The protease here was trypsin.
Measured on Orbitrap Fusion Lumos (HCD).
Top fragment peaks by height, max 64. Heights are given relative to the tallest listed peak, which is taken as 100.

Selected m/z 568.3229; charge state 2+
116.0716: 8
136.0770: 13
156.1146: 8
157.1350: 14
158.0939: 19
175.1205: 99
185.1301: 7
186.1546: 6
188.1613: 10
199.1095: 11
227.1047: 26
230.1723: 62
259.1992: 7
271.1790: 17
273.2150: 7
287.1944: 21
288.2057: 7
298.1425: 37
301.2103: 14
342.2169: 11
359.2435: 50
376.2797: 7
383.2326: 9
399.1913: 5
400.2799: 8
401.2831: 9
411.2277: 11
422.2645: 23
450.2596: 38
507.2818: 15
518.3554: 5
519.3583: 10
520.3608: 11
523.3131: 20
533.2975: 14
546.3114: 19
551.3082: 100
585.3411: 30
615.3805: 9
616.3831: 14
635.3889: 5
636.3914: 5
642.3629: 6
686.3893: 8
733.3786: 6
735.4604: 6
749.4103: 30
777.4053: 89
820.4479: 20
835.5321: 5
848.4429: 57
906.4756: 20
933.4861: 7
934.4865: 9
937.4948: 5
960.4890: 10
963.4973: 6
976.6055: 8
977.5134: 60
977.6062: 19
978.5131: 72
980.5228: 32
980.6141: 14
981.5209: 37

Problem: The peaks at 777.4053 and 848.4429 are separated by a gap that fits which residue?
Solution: The match is alanine (A): gap 71.0376, residue mass 71.0371.

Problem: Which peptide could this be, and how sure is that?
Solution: [TMT6plex]-GYTPEAIR [99%]

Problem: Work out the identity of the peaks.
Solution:
ion	m/z
y1 +R	175.1205
y2 +I	288.2057
y3 +A	359.2435
y5 +PE	585.3411
y6 +T	686.3893
b1 +[TMT6plex]-G	287.1944
b2 +Y	450.2596
b3 +T	551.3082
b5 +PE	777.4053
b6 +A	848.4429
y1-NH3	158.0939
y2-NH3	271.1790
y3-NH3	342.2169
b3-H2O	533.2975
a1	259.1992
a2	422.2645
a3	523.3131
a5	749.4103
a6	820.4479
int. AI-CO	157.1350
int. AI	185.1301
int. TP	199.1095
int. PE	227.1047
int. PEA	298.1425
int. TPEA	399.1913
int. PEAI	411.2277
imm Y	136.0770
whole tag	230.1723

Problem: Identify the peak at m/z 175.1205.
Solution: The identity of the m/z 175.1205 peak is y1: the last residue (R), charge 1+.

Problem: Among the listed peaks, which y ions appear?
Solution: y1, y2, y3, y5 and y6.

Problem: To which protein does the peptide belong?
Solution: Glutamine--tRNA ligase (glnS, B8G0E0), residues 299 to 306.